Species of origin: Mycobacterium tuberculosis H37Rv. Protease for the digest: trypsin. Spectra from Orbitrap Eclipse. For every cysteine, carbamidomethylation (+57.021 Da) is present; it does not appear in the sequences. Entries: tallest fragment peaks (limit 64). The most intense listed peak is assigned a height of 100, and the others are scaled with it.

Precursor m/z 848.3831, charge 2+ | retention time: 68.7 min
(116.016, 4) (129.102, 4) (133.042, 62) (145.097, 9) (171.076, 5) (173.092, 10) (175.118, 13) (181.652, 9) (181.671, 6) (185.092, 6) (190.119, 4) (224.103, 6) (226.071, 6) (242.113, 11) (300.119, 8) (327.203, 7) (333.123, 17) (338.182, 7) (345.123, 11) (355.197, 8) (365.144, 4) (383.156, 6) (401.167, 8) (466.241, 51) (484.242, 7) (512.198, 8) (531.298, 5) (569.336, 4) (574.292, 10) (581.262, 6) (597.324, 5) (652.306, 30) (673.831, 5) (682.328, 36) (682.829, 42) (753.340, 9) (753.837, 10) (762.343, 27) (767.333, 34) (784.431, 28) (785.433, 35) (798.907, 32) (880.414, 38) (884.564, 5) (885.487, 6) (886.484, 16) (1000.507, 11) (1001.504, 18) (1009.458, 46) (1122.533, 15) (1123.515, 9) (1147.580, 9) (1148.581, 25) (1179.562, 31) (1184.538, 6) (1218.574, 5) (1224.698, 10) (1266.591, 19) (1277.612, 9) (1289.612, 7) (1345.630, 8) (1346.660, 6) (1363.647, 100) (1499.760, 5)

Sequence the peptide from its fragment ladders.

The precursor sits at m/z 848.3831 with charge 2+, so the neutral mass is 1694.752 Da.

y ions read from the C-terminal end; the starting point is water plus a proton (19.018):
y1 175.118: +156.100 = R
y2 338.182: +163.064 = Y
y? 466.241: +128.059 = a gap, perhaps Q, or A + G
y? 581.262: +115.021 = D
y? 652.306: +71.044 = A
y? 767.333: +115.027 = D
y? 880.414: +113.081 = L/I
y? 1009.458: +129.044 = E
y? 1122.533: +113.075 = L/I
y? 1179.562: +57.029 = G
y? 1266.591: +87.029 = S
y? 1363.647: +97.056 = P
What is left from the last y ion to MH+: 332.11 = a stretch that the mass alone does not identify

In the b series, reading runs from the N-terminus and begins at a proton (1.007):
b2 173.092: +172.085 = a gap, perhaps A + T
b3 333.123: +160.031 = C(+57.02)

These steps get as far as {172.085}CPSGLELDAD{128.059}YR, leaving the gaps open. Read L as L or I.

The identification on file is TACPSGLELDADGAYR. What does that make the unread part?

172.085 Da is TA, whose residues add up to 172.085.
128.059 Da is GA, whose residues add up to 128.059.
Peptide mass: 1694.757 Da (calculated).

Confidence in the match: almost certain, 99%
Ion assignments:
* 133.042 = immonium C(cam)
* 145.097 = a(2)
* 173.092 = b(2)
* 175.118 = y(1)
* 185.092 = int. PS
* 224.103 = int. PSG-H2O
* 242.113 = int. PSG
* 333.123 = b(3)
* 338.182 = y(2)
* 345.123 = int. CPS
* 355.197 = int. PSGL
* 466.241 = y(4)
* 484.242 = int. PSGLE
* 581.262 = y(5)
* 597.324 = int. PSGLEL
* 652.306 = y(6)
* 682.328 = y(13)^2
* 682.829 = y(13)^2 isotope
* 753.340 = y(14)-H2O^2
* 753.837 = y(14)-H2O^2 isotope
* 762.343 = y(14)^2
* 767.333 = y(7)
* 880.414 = y(8)
* 1009.458 = y(9)
* 1122.533 = y(10)
* 1179.562 = y(11)
* 1266.591 = y(12)
* 1345.630 = y(13)-H2O
* 1363.647 = y(13)
Likely also present: ETSTEFDTPIGAAAER [z=2] - y(6) 574.292, y(8) 784.431, y(10) 1000.507, y(11) 1147.580